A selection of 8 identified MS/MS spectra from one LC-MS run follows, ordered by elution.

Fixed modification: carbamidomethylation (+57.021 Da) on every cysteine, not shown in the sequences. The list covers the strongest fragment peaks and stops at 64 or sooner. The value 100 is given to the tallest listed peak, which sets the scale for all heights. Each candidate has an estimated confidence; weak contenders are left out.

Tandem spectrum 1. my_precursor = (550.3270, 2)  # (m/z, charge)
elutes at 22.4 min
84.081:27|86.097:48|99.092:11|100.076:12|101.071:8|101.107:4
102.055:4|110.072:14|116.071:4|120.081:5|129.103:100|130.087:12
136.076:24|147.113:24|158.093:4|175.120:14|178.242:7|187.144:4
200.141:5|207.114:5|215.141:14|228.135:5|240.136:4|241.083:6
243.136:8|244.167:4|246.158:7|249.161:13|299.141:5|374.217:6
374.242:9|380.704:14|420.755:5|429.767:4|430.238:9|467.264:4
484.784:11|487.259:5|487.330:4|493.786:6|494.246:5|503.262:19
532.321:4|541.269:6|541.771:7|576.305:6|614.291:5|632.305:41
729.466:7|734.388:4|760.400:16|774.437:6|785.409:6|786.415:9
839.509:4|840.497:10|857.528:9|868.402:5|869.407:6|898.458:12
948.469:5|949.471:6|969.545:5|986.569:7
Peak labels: {"129.103": "y1-H2O", "86.097": "imm L/I", "84.081": "imm K-NH3", "147.113": "y1", "215.141": "a2", "130.087": "y1-NH3", "484.784": "y8-H2O++", "840.497": "y7-NH3", "374.242": "y3", "857.528": "y7", "243.136": "b2", "101.071": "imm Q", "986.569": "y8", "729.466": "y6", "493.786": "y8++", "969.545": "y8-NH3", "420.755": "y7-NH3++", "102.055": "imm E", "487.330": "y4", "101.107": "imm K", "244.167": "y4++"}
ID: IEQNKINLK
Estimated probability: 99%
Theoretical neutral mass: 1098.6397 Da
Precursor error: -0.2 ppm
Cleavages seen: 6 of 8
Measured neutral mass: 1098.639 Da

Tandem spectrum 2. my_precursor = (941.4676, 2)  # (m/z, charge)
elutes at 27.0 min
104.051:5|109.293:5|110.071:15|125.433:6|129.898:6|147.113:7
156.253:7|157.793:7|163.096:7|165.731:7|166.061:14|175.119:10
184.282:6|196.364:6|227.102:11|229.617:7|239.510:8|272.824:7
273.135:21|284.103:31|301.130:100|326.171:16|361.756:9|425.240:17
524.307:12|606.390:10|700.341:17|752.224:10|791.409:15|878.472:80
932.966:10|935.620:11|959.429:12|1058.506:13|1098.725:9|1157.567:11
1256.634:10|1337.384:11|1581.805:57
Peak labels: {"301.130": "b2", "1581.805": "y14", "273.135": "a2", "700.341": "y6", "425.240": "int(PEVV)", "326.171": "int(PEV)", "791.409": "y14++", "110.071": "imm H", "1058.506": "y9", "524.307": "int(PEVVV)", "959.429": "y8", "227.102": "int(PE)", "1157.567": "y10", "932.966": "precursor-NH3++", "1256.634": "y11", "147.113": "y1"}
ID: YHPEVVVVCVSSHQNK
Estimated probability: 90%
Theoretical neutral mass: 1880.9203 Da
Precursor error: +0.2 ppm
Cleavages seen: 7 of 15
Protein match: 4-hydroxy-3-methylbut-2-en-1-yl diphosphate synthase (flavodoxin) (ispG, A0A2M8TVM8)
Measured neutral mass: 1880.921 Da

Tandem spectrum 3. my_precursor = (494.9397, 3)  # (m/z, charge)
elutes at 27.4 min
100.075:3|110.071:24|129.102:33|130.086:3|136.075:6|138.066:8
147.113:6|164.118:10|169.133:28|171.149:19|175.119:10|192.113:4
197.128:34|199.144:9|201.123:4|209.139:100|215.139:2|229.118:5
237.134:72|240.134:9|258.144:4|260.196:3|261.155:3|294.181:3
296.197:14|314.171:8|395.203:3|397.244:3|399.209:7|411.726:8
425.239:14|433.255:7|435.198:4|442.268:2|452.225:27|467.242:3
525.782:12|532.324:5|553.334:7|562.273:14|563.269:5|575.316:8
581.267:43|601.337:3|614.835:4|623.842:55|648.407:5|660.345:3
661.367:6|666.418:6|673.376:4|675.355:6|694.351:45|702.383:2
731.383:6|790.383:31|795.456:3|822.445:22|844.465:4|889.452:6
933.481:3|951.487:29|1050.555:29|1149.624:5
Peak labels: {"209.139": "a2", "237.134": "b2", "623.842": "y11++", "694.351": "y6", "581.267": "y5", "197.128": "int(VP)", "1050.555": "y9", "951.487": "y8", "169.133": "int(VP-CO)", "452.225": "y4", "110.071": "imm H", "822.445": "y7", "171.149": "int(VV-CO)", "425.239": "int(PVVE)", "296.197": "int(VPV)", "525.782": "y9++", "175.119": "y1", "240.134": "int(EK-H2O)", "199.144": "int(VV)", "411.726": "y7++", "575.316": "y10++", "553.334": "int(PVVEK)", "433.255": "b4", "661.367": "b6", "666.418": "int(PVVEKI)", "136.075": "imm Y", "1149.624": "y10", "229.118": "int(VE)", "532.324": "b5", "201.123": "int(VE-CO)", "673.376": "y12++", "435.198": "y4-NH3", "258.144": "int(EK)", "614.835": "y11-H2O++", "395.203": "y3", "467.242": "y8-H2O++", "933.481": "y8-H2O"}
ID: HVPVVEKIEGGYR
Estimated probability: 99%
Theoretical neutral mass: 1481.7991 Da
Precursor error: -1.2 ppm
Cleavages seen: 11 of 12
Measured neutral mass: 1481.797 Da

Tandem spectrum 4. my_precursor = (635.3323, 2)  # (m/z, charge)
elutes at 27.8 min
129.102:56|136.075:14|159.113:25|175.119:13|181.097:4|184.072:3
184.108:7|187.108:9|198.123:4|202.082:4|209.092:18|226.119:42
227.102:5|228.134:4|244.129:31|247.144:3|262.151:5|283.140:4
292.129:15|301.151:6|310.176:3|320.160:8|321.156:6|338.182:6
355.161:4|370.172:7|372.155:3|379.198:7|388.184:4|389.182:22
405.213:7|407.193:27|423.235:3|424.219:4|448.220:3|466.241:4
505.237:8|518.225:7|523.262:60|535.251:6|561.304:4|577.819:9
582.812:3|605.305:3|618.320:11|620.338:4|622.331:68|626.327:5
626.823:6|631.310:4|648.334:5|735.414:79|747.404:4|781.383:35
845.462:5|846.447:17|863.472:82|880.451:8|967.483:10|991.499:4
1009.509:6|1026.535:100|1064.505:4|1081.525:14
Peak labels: {"1026.535": "y8", "863.472": "y7", "735.414": "y6", "622.331": "y5", "523.262": "y4", "226.119": "b2-H2O", "244.129": "b2", "407.193": "b3", "389.182": "b3-H2O", "846.447": "y7-NH3", "292.129": "int(YQ)", "136.075": "imm Y", "175.119": "y1", "577.819": "y9++", "379.198": "a3", "405.213": "int(YQL)", "518.225": "b4-NH3", "626.823": "precursor-NH3++", "1009.509": "y8-NH3", "535.251": "b4", "338.182": "y2", "321.156": "y2-NH3", "227.102": "b2-NH3", "648.334": "b5", "626.327": "precursor-H2O++", "631.310": "b5-NH3", "466.241": "y3", "620.338": "a5", "747.404": "b6", "605.305": "y5-NH3", "448.220": "int(VGQY)"}
ID: DKYQLVGQYR
Estimated probability: 99%
Theoretical neutral mass: 1268.6513 Da
Precursor error: -1.0 ppm
Cleavages seen: 9 of 9
Measured neutral mass: 1268.650 Da
Likely interfering peptide: SVNSVYLNESR, 2+, precursor 634.32. Ions: b2 187.108, y2 262.151, b3 301.151, b4 388.184, y4 505.237, y5 618.320, y6 781.383, y7 880.451, y8 967.483, y9 1081.525

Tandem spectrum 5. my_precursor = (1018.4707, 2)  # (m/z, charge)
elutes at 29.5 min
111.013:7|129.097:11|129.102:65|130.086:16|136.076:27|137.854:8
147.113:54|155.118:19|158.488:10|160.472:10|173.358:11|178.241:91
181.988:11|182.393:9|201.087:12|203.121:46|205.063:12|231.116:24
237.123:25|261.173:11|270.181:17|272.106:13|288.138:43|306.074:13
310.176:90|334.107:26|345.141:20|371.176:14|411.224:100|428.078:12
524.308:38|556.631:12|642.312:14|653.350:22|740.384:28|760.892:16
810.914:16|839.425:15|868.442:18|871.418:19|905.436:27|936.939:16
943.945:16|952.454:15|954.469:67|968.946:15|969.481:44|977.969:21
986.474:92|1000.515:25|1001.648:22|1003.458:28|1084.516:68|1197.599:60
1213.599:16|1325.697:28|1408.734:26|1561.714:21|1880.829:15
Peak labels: {"411.224": "y3", "986.474": "precursor-CH4SO++", "310.176": "y2", "1084.516": "y9", "129.102": "y1-H2O", "1197.599": "y10", "147.113": "y1", "203.121": "a2", "969.481": "y8", "288.138": "b3", "524.308": "y4", "1003.458": "b9-CH4SO", "1325.697": "y11", "740.384": "y6", "136.076": "imm Y", "1408.734": "y12-CH4SO", "334.107": "int(GM[Oxidation]E)", "231.116": "b2", "653.350": "y5", "1561.714": "b14-CH4SO", "345.141": "int(DTQ)", "868.442": "y7", "936.939": "y16-CH4SO++", "130.086": "y1-NH3", "952.454": "y8-NH3", "968.946": "y16++", "371.176": "b4-CH4SO", "205.063": "int(GM[Oxidation])"}
ID: VMGM[Oxidation]EM[Oxidation]KLDTQSEITYK
Estimated probability: 99%
Theoretical neutral mass: 2034.9312 Da
Precursor error: -2.1 ppm
Cleavages seen: 14 of 16
Measured neutral mass: 2034.927 Da

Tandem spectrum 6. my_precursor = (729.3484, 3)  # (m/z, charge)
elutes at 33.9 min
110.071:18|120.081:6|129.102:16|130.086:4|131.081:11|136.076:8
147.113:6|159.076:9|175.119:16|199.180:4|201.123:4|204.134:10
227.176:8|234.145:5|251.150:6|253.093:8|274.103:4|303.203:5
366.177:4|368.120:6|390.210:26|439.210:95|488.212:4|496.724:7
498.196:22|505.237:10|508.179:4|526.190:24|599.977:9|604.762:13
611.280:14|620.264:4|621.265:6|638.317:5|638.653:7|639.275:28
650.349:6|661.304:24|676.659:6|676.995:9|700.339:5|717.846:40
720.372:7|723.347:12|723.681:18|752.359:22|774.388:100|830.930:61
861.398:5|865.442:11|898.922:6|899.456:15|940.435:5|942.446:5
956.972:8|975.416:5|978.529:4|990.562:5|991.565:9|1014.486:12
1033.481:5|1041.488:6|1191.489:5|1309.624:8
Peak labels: {"774.388": "y13++", "439.210": "y7++", "830.930": "y14++", "717.846": "y12++", "639.275": "b6", "390.210": "y3", "526.190": "b5", "661.304": "y11++", "752.359": "b7", "498.196": "a5", "723.681": "precursor-NH3+++", "110.071": "imm H", "175.119": "y1", "899.456": "y15++", "611.280": "a6", "604.762": "y10++", "723.347": "precursor-H2O+++", "1014.486": "y17++", "131.081": "a2", "865.442": "b8", "505.237": "y4", "159.076": "b2", "676.995": "y17+++ M+1", "956.972": "y16++", "227.176": "int(LL)", "253.093": "int(DH)", "1309.624": "b12", "496.724": "y8++", "638.653": "y16+++ M+1", "368.120": "int(DDH)", "251.150": "int(HL)", "1041.488": "y18-NH3++", "898.922": "b16++", "621.265": "b6-H2O", "676.659": "y17+++", "1191.489": "y10-NH3", "638.317": "y16+++", "700.339": "y18+++", "975.416": "y8-NH3", "201.123": "int(LS)", "508.179": "b5-H2O", "620.264": "y5", "488.212": "y4-NH3", "274.103": "b3", "199.180": "int(LL-CO)", "366.177": "int(DHL)", "978.529": "b9"}
ID: SADDHLLLLSEDTRDDSQR
Estimated probability: 99%
Theoretical neutral mass: 2185.0247 Da
Precursor error: -0.6 ppm
Cleavages seen: 15 of 18
Measured neutral mass: 2185.023 Da

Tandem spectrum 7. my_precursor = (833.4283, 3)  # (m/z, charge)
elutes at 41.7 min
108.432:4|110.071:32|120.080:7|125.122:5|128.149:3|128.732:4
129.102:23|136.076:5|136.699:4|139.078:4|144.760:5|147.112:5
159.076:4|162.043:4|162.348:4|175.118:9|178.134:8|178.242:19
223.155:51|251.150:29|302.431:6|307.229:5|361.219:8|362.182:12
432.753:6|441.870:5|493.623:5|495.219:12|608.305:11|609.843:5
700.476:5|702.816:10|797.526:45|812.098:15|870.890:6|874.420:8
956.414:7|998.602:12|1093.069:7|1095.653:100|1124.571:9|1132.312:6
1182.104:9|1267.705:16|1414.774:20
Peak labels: {"1095.653": "y10", "223.155": "a2", "797.526": "y7", "110.071": "imm H", "251.150": "b2", "1414.774": "y13", "1267.705": "y12", "812.098": "precursor-CH4SO+++", "998.602": "y9", "495.219": "b4", "362.182": "b3-H2O", "608.305": "b5", "1124.571": "y20++", "175.118": "y1", "361.219": "y3", "956.414": "b8", "120.080": "imm F", "700.476": "y6"}
ID: HIEDLM[Oxidation]NSKFGDPSNPLLLSVR
Estimated probability: 99%
Theoretical neutral mass: 2497.2635 Da
Precursor error: -0.2 ppm
Cleavages seen: 12 of 21
Measured neutral mass: 2497.263 Da

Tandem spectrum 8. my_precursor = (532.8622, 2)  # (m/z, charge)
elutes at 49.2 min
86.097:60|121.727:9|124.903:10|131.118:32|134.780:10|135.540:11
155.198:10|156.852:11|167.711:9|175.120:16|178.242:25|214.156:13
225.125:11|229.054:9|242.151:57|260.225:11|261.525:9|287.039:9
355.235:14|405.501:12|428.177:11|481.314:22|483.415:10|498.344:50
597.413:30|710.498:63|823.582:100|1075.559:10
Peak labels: {"823.582": "y7", "710.498": "y6", "86.097": "imm L/I", "242.151": "b2", "498.344": "y4", "597.413": "y5", "481.314": "y4-NH3", "175.120": "y1", "355.235": "b3", "214.156": "a2", "225.125": "b2-NH3"}
ID: LQLLVPIIR
Estimated probability: 99%
Theoretical neutral mass: 1063.7118 Da
Precursor error: -1.8 ppm
Cleavages seen: 5 of 8
Measured neutral mass: 1063.710 Da

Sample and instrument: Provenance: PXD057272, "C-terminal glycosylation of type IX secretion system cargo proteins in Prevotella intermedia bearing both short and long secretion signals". The sample comes from Prevotella intermedia ATCC 25611 = DSM 20706. Sample conditions: strain: ATCC 25611; medium: brain-heart infusion and tryptic soy broth with hemin, vitamin K and cysteine; time: 24 h growth. Enzyme: trypsin. The peptides were measured on Orbitrap Fusion Lumos.